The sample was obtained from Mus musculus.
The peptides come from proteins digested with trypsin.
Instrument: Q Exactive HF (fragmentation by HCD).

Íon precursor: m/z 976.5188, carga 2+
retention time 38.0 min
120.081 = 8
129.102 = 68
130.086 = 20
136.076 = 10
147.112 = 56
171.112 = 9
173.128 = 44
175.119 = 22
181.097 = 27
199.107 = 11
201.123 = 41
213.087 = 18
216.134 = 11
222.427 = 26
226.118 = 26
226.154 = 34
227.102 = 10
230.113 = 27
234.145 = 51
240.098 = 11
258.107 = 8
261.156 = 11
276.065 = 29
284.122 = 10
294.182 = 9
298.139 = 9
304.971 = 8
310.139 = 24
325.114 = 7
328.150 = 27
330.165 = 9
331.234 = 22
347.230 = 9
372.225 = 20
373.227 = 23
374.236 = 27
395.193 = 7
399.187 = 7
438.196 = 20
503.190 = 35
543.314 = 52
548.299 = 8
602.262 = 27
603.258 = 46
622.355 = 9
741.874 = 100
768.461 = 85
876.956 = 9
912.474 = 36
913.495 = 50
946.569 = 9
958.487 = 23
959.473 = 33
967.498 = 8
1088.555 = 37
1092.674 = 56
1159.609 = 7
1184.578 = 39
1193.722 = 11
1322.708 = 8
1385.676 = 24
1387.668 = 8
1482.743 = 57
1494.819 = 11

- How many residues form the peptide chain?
  It contains 18 residues.

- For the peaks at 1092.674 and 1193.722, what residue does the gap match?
  A gap of 101.048 fits threonine (T), residue mass 101.048.

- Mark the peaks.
  147.11 y1 | 331.23 y3 | 543.31 y5 | 768.46 y7 | 1092.67 y10 | 1193.72 y11 | 1494.82 y14 | 201.12 b2 | 330.17 b3 | 1184.58 b11 | 129.10 y1-H2O | 130.09 y1-NH3 | 173.13 a2 | 284.12 int(PDA) | 310.14 int(ETP-H2O) | 328.15 int(ETP) | 622.36 int(PKPDAL)

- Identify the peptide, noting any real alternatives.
  SLEQGDETPKVPKPDALK - 99%

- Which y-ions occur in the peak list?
  y1, y3, y5, y7, y10, y11 and y14.